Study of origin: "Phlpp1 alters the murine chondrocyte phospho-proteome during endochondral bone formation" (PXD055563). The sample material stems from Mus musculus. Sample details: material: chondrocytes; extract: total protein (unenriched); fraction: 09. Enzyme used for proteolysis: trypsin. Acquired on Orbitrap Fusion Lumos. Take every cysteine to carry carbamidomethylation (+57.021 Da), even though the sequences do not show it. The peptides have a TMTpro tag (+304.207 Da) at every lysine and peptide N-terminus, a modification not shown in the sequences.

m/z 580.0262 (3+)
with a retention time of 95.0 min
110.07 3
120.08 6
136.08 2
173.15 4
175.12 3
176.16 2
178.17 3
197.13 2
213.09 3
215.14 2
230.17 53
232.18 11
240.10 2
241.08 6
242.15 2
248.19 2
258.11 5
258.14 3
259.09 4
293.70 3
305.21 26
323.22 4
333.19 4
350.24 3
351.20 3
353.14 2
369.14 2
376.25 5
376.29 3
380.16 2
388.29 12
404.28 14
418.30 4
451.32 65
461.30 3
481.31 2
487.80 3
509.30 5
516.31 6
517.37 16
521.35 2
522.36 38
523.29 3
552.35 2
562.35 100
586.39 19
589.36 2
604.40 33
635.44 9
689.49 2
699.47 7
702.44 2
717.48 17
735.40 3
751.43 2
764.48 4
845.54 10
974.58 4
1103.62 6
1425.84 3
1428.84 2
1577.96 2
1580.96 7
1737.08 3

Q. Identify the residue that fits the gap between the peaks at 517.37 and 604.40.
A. The residue mass of serine (S) is 87.03, which matches the gap of 87.03.

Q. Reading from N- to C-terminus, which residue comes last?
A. Lysine, written K.

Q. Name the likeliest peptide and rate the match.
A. VLSLQEEIAK
Posterior probability: 0.99

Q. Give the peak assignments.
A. 451.32 -> y1, 522.36 -> y2, 635.44 -> y3, 764.48 -> y4, 404.28 -> b1, 517.37 -> b2, 604.40 -> b3, 717.48 -> b4, 845.54 -> b5, 974.58 -> b6, 1103.62 -> b7, 586.39 -> b3-H2O, 699.47 -> b4-H2O, 376.29 -> a1, 689.49 -> a4, 240.10 -> internal-QE-H2O, 241.08 -> internal-EE-H2O, 242.15 -> internal-LQ, 258.11 -> internal-QE, 259.09 -> internal-EE, 305.21 -> intact tag

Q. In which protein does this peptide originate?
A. Unconventional myosin-Va (Myo5a, Q99104), residues 985 to 994.

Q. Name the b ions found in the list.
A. b1, b2, b3, b4, b5, b6 and b7.